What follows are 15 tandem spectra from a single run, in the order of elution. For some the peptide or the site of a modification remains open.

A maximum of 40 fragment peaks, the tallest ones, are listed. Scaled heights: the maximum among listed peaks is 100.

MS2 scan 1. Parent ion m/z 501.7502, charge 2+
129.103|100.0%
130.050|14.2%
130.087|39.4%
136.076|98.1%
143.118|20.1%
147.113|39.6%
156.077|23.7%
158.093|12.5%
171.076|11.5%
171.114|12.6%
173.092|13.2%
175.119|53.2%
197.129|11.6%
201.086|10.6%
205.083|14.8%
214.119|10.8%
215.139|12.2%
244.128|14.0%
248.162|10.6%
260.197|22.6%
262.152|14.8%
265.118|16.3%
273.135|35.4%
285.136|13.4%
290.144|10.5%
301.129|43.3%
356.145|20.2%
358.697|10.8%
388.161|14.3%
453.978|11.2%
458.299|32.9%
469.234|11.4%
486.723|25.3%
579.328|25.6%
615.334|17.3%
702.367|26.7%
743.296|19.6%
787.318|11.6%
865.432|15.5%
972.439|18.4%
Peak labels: 129.103 = y1-H2O, 130.087 = y1-NH3, 147.113 = y1, 260.197 = y2, 273.135 = a2, 301.129 = b2, 356.145 = int PEE, 388.161 = b3, 615.334 = y5, 702.367 = y6, 743.296 = b6
Call: H[Oxidation]FSPEELK
Match probability: 30%
Also possible: none of these [70%]

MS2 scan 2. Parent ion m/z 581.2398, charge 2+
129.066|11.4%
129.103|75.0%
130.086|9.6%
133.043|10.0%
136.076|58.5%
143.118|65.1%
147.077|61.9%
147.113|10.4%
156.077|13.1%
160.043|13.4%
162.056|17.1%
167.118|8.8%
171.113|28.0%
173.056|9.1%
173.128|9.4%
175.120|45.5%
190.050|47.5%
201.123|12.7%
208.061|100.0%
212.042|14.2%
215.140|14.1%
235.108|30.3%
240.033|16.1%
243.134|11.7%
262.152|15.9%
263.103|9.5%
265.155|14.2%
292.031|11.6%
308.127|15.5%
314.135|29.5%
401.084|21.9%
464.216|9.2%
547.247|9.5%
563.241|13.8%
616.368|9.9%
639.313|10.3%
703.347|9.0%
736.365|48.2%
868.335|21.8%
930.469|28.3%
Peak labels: 129.066 = y2-H2O, 136.076 = immonium Y, 147.077 = y2, 173.056 = b2, 308.127 = a3, 464.216 = b4, 868.335 = b8
Call: GDYKDSSDFGA
Match probability: 75%
Also possible: none of these [25%]

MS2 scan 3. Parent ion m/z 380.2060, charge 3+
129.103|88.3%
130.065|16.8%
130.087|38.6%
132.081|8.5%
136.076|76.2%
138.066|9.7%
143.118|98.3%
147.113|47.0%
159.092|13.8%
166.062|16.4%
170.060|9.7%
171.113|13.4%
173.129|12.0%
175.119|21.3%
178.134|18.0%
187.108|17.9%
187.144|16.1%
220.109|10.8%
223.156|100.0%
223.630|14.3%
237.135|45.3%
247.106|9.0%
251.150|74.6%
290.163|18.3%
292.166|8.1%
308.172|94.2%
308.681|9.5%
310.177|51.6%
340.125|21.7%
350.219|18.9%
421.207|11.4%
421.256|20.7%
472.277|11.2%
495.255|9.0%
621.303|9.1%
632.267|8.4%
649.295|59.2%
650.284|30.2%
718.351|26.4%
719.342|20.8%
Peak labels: 129.103 = y1-H2O, 130.087 = y1-NH3, 136.076 = immonium Y, 143.118 = a2, 147.113 = y1, 171.113 = b2, 223.156 = int HL-CO, 237.135 = int VH, 251.150 = int HL, 290.163 = b3-H2O, 292.166 = y2-H2O, 308.172 = b3, 310.177 = y2, 350.219 = int VHL, 421.207 = y3-NH3, 421.256 = b4, 495.255 = y4, 621.303 = y6, 718.351 = y7
Call: AVHLPS[Dehydrated]GGQYK
Match probability: 85%
Also possible: none of these [15%]

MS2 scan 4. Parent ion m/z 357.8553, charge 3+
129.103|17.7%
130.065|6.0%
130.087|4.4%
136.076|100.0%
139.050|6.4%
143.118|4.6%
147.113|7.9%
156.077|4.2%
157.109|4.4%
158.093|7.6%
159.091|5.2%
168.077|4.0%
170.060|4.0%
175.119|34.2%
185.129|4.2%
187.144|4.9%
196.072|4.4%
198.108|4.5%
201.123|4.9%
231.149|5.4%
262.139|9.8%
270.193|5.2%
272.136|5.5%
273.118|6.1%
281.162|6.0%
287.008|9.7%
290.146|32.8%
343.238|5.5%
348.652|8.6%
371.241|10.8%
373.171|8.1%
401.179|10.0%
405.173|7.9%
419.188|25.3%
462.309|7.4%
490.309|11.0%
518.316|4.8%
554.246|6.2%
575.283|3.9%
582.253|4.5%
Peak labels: 136.076 = immonium Y, 157.109 = y1-H2O, 158.093 = y1-NH3, 175.119 = y1, 272.136 = y2-H2O, 273.118 = y2-NH3, 290.146 = y2, 343.238 = b3, 401.179 = y3-H2O, 419.188 = y3, 582.253 = y4
Call: KITFYEDR
Match probability: 99%

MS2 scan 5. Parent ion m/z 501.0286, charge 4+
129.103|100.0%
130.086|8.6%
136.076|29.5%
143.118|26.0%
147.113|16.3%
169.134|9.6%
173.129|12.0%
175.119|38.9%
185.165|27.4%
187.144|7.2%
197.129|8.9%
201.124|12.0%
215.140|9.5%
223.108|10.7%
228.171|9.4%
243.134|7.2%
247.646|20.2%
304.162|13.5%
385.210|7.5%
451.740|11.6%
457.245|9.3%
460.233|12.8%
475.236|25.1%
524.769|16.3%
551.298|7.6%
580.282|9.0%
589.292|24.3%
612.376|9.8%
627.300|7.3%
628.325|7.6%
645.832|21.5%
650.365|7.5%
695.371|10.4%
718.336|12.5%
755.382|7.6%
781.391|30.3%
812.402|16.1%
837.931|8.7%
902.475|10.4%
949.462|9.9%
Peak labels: 175.119 = y1, 228.171 = b2, 304.162 = y2, 385.210 = int VLGD, 475.236 = y7²⁺, 524.769 = y8²⁺, 580.282 = y9-H2O²⁺, 589.292 = y9²⁺, 612.376 = b6, 645.832 = y10²⁺, 695.371 = y11²⁺, 755.382 = y5, 781.391 = y13²⁺, 812.402 = y6, 837.931 = y14²⁺, 949.462 = y7
Call: VKVLGDVIEVHGKH[Carbamidomethyl]EER
Match probability: 30%
Also possible: VKVLGDVIEVHGK[Carbamidomethyl]HEER [25%]; VKVLGDVIEVHGKHE[Carbamidomethyl]ER [10%]; none of these [35%]
Localization is not certain.

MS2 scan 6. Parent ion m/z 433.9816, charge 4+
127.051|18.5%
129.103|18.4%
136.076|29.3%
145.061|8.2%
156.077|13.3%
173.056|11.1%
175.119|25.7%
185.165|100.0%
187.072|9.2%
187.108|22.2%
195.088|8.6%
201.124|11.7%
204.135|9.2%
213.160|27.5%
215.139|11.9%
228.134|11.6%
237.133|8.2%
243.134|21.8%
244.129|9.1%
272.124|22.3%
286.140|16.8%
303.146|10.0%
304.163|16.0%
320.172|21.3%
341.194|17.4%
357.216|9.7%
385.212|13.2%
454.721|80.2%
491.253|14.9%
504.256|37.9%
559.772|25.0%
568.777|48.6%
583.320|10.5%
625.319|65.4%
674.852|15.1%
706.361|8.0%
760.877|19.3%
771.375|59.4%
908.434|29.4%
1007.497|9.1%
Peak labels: 145.061 = int GD-CO, 173.056 = int GD, 175.119 = y1, 185.165 = a2, 195.088 = int HG, 213.160 = b2, 215.139 = int IE-CO, 237.133 = int VH, 243.134 = int IE, 272.124 = int GDV, 286.140 = int LGD, 304.163 = y2, 357.216 = a4, 385.212 = b4, 454.721 = y7²⁺, 504.256 = y8²⁺, 559.772 = y9-H2O²⁺, 568.777 = y9²⁺, 625.319 = y10²⁺, 674.852 = y11²⁺, 760.877 = y13²⁺, 771.375 = y6, 908.434 = y7, 1007.497 = y8
Call: VLGDVIEVHGKH[Oxidation]EER
Match probability: 70%
Also possible: none of these [30%]

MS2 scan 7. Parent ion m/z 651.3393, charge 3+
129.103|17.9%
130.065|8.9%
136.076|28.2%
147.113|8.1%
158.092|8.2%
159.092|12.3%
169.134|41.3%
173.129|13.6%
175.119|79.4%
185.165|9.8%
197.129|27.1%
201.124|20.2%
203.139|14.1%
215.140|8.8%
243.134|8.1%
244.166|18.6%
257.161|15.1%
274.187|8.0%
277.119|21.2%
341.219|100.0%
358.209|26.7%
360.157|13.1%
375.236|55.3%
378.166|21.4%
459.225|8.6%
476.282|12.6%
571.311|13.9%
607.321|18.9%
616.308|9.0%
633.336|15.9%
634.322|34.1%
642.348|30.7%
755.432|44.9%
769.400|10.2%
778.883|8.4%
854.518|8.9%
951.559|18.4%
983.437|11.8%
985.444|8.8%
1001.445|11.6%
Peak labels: 129.103 = y1-H2O, 147.113 = y1, 159.092 = immonium W, 244.166 = y2, 341.219 = y3, 476.282 = y9²⁺, 571.311 = y5, 642.348 = y6, 755.432 = y7, 951.559 = y9, 983.437 = b8-H2O, 1001.445 = b8
Call: QWH[Oxidation]LEGSFPVLATEPPK
Match probability: 20%
Also possible: QW[Oxidation]HLEGSFPVLATEPPK [15%]; none of these [65%]
Localization is not certain.

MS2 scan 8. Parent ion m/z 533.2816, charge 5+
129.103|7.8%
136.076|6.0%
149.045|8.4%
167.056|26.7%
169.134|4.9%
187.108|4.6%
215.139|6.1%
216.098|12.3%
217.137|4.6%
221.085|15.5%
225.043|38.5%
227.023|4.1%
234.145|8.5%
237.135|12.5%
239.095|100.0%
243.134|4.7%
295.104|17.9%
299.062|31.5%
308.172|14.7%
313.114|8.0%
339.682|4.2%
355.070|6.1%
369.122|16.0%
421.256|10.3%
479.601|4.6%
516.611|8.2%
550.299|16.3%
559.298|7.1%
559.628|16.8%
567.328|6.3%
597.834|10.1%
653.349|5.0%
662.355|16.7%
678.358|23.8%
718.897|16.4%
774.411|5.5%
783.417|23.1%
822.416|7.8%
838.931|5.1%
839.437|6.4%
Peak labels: 129.103 = y1-H2O, 234.145 = y2, 237.135 = b2, 308.172 = b3, 339.682 = b6²⁺, 421.256 = b4, 550.299 = b5, 678.358 = b6
Call: VHALEQVSQELETQLRMH[Carbamidomethyl]LESK
Match probability: 15%
Also possible: VHALEQVSQE[Carbamidomethyl]LETQLRMHLESK [5%]; VHALEQVSQELETQLRMHLE[Carbamidomethyl]SK [5%]; VHALEQVSQELE[Carbamidomethyl]TQLRMHLESK [5%]; none of these [70%]
Localization is not certain.

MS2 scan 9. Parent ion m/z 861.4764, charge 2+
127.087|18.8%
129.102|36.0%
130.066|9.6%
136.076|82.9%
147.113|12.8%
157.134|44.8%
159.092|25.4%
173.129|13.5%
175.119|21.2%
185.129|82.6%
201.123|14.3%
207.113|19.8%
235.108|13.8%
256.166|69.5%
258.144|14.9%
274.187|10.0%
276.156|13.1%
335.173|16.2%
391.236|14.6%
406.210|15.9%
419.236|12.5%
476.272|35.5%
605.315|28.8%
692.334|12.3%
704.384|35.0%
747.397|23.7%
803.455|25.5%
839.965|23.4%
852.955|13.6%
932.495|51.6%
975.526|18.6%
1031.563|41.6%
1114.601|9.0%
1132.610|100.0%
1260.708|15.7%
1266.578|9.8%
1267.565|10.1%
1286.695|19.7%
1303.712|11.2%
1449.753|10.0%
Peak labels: 129.102 = y1-H2O, 136.076 = immonium Y, 147.113 = y1, 157.134 = a2, 173.129 = int TV-CO, 185.129 = b2, 201.123 = int TV, 207.113 = int AY-CO, 235.108 = int AY, 256.166 = b3, 258.144 = y2-H2O, 276.156 = y2, 335.173 = int YK[Carbamyl], 406.210 = int AYK[Carbamyl], 476.272 = y4, 605.315 = y5, 704.384 = y6, 803.455 = y7, 852.955 = precursor-NH3²⁺, 932.495 = y8, 1031.563 = y9, 1114.601 = y10-H2O, 1132.610 = y10, 1286.695 = y11-NH3, 1303.712 = y11, 1449.753 = y12-NH3
Call: ALAYK[Carbamyl]TVEVVESIEK
Match probability: 90%

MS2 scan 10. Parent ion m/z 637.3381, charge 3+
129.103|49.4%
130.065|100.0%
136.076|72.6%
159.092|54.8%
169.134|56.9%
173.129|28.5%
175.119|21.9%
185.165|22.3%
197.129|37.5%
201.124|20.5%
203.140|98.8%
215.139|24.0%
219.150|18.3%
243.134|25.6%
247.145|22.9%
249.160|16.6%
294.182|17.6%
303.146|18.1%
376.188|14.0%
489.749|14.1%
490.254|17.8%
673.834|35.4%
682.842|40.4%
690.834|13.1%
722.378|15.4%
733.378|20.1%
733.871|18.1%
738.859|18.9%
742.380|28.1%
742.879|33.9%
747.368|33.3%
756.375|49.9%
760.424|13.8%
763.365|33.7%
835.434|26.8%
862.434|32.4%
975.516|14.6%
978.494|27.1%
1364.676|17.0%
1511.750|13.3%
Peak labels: 129.103 = y1-H2O, 136.076 = immonium Y, 294.182 = y2, 763.365 = b7, 835.434 = y8, 862.434 = b8, 975.516 = b9
Call: KEYGGLDVLVNN[Deamidated]AGIAFK via the M+1 peak
Match probability: 25%
Also possible: KEYGGLDVLVN[Deamidated]NAGIAFK via the M+1 peak [20%]; KEYGGLDVLVN[Deamidated]N[Deamidated]AGIAFK [5%]; none of these [50%]
A deamidated peptide is hard to tell from a heavier isotope of the unmodified one.

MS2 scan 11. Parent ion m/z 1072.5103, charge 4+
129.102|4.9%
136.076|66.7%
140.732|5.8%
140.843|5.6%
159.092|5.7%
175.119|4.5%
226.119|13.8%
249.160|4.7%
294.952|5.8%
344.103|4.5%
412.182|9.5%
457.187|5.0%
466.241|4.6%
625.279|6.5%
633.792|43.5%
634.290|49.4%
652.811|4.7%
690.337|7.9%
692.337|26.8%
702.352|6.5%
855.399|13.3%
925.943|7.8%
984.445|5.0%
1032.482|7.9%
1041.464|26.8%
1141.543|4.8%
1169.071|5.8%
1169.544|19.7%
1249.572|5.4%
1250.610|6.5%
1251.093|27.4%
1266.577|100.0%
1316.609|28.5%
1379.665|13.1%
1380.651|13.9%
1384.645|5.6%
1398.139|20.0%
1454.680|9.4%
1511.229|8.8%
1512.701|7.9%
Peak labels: 136.076 = immonium Y, 159.092 = immonium W, 175.119 = y1, 226.119 = int PQ, 344.103 = b3-H2O, 412.182 = int PQGE, 457.187 = b4-H2O, 466.241 = y3, 625.279 = y10-NH3²⁺, 633.792 = y10²⁺, 634.290 = y10²⁺ 13C, 690.337 = y11²⁺, 692.337 = y5, 702.352 = b6, 855.399 = y6, 925.943 = b16²⁺, 984.445 = y7, 1041.464 = y8, 1251.093 = b22²⁺, 1266.577 = y10, 1316.609 = b23²⁺, 1379.665 = y11, 1398.139 = b24²⁺, 1454.680 = b25²⁺, 1511.229 = b26²⁺
Call: C[Carbamidomethyl]NSIKVEGGTWAVYERPN[Deamidated]FAGYMYILPQGEYPEYQR
Match probability: 70%
Also possible: none of these [30%]

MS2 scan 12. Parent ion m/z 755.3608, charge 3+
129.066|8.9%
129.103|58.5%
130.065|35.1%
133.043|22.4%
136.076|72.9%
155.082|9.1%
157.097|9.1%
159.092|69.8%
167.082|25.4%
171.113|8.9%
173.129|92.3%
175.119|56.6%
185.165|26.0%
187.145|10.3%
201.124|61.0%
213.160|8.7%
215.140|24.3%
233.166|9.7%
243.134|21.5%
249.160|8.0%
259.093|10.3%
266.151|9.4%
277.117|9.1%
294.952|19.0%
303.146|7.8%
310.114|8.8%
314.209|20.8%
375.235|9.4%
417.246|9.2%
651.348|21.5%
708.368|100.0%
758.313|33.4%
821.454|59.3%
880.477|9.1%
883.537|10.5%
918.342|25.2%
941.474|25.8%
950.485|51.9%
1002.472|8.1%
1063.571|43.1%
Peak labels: 133.043 = immonium C(cam), 175.119 = y1, 310.114 = b2, 375.235 = y3, 651.348 = y5, 708.368 = y6, 758.313 = b6, 821.454 = y7, 918.342 = b7, 950.485 = y8, 1063.571 = y9
Call: [Carbamyl]-HEFTAEC[Carbamidomethyl]PSVLELGFETVR
Match probability: 75%
Also possible: none of these [25%]

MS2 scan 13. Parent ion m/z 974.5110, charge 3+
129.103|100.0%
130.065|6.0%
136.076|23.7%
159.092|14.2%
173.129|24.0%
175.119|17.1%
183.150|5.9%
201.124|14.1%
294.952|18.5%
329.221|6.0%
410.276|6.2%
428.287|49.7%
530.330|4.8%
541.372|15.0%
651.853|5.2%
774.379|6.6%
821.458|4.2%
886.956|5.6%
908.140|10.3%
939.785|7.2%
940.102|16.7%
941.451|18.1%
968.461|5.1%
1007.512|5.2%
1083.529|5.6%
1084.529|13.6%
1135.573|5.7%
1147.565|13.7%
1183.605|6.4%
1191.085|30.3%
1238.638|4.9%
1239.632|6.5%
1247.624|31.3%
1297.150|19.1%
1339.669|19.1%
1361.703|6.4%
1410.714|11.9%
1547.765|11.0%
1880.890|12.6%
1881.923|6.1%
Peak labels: 136.076 = immonium Y, 159.092 = immonium W, 173.129 = a2, 175.119 = y1, 201.124 = b2, 329.221 = b3, 410.276 = b4-H2O, 428.287 = b4, 530.330 = y4, 541.372 = b5, 774.379 = y13²⁺, 821.458 = y6, 1007.512 = y8, 1083.529 = y18²⁺, 1135.573 = y9, 1147.565 = y20²⁺, 1191.085 = y21²⁺, 1247.624 = y22²⁺, 1297.150 = y23²⁺, 1339.669 = y11, 1410.714 = y12, 1547.765 = y13, 1880.890 = y16
Call: SLKVLSGAWVGFEHAGFQGQ[Deamidated]QYILER
Match probability: 90%

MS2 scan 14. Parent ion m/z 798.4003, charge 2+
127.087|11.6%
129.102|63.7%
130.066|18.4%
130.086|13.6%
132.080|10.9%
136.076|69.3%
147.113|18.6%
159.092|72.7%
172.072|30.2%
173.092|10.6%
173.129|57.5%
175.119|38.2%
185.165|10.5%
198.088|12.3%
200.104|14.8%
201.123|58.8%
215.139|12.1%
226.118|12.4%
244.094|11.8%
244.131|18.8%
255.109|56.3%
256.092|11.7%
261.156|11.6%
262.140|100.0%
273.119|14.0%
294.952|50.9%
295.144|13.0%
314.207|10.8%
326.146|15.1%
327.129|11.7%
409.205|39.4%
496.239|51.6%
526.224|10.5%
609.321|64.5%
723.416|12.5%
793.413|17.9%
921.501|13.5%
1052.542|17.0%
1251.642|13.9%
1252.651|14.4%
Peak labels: 129.102 = y1-H2O, 130.086 = y1-NH3, 147.113 = y1, 172.072 = b2, 173.092 = int TA, 173.129 = int LS-CO, 200.104 = int AQ, 201.123 = int LS, 244.131 = y2-H2O, 255.109 = b3-H2O, 256.092 = b3-NH3, 262.140 = y2, 273.119 = b3, 314.207 = int ILS, 326.146 = b4-H2O, 327.129 = b4-NH3, 409.205 = y3, 496.239 = y4, 526.224 = b6-NH3, 609.321 = y5, 921.501 = y8, 1052.542 = y9, 1251.642 = y11, 1252.651 = y11 13C
Call: GNTAAQMAQILSFN[Deamidated]K via the M+1 peak
Match probability: 90%

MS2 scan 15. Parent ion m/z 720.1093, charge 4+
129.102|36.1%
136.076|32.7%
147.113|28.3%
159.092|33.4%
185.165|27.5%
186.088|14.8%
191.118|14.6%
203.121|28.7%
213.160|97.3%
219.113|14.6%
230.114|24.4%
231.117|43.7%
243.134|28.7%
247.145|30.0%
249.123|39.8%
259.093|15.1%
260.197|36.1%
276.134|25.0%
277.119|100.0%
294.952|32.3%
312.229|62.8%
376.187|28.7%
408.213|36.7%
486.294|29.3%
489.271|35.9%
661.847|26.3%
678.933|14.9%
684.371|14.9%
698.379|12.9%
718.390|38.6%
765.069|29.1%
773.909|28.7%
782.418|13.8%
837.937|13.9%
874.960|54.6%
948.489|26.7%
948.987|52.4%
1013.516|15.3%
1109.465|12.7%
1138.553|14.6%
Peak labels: 129.102 = y1-H2O, 136.076 = immonium Y, 147.113 = y1, 230.114 = b3, 260.197 = y2, 486.294 = y4, 661.847 = y12²⁺, 718.390 = y13²⁺, 773.909 = y14-NH3²⁺, 782.418 = y14²⁺, 837.937 = y15-NH3²⁺, 874.960 = y16²⁺, 948.489 = y17²⁺, 948.987 = y17²⁺ 13C
Call: AGTFQ[Deamidated]AFEQFGQQLLAHGHYASPEIK via the M+1 peak
Match probability: 50%
Also possible: AGTFQAFEQ[Deamidated]FGQQLLAHGHYASPEIK via the M+1 peak [40%]

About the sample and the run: The sample was sourced from Homo sapiens. The protease here was trypsin. How were the spectra acquired? On Q Exactive, using HCD.